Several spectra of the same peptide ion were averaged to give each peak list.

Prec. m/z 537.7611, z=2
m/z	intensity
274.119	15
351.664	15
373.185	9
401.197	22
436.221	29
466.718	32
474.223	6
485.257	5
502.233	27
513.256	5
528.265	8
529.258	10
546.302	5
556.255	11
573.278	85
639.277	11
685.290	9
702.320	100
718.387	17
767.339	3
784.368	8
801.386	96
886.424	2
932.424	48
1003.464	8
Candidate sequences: {"AAMVEHFNR": "99%"}
Modified residues: none
Calculated monoisotopic mass: 1073.5076 Da
Explained peaks:
274.119,b3
351.664,y5^2+
373.185,b4
401.197,y6^2+
436.221,y3
466.718,y7^2+
474.223,a5
502.233,b5
556.255,y4-17
573.278,y4
639.277,b6
685.290,y5-17
702.320,y5
784.368,y6-17
801.386,y6
932.424,y7
1003.464,y8

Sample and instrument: Sample origin: Zea mays. Which fragmentation method? CID.